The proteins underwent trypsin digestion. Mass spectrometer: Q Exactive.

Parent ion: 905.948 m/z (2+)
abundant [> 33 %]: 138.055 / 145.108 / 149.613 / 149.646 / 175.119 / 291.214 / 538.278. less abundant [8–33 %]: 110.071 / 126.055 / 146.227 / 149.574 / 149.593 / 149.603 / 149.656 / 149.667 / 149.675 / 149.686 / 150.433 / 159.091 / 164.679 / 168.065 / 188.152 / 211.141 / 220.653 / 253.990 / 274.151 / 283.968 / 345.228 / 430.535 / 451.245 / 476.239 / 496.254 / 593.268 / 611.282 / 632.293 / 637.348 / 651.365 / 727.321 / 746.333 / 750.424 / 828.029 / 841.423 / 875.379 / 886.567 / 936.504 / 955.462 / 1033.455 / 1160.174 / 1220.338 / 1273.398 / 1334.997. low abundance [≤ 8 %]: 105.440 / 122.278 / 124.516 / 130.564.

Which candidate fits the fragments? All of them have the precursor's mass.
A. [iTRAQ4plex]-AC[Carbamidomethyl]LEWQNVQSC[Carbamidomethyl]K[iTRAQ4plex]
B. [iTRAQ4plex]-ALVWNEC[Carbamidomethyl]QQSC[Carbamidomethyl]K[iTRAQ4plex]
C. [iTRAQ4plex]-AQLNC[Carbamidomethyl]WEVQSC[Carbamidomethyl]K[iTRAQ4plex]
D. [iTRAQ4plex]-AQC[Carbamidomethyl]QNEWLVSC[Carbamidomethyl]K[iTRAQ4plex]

Which one? D, [iTRAQ4plex]-AQC[Carbamidomethyl]QNEWLVSC[Carbamidomethyl]K[iTRAQ4plex]. The matched b and y ions number 3 for A, 3 for B, 3 for C and 9 for D.

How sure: very strong
Peaks accounted for:
y1: 291.214
y2: 451.245
y3: 538.278
y4: 637.348
y5: 750.424
y6: 936.504
b4: 632.293
b5: 746.333
b6: 875.379
a1: 188.152
a3: 476.239
W immonium: 159.091
whole tag: 145.108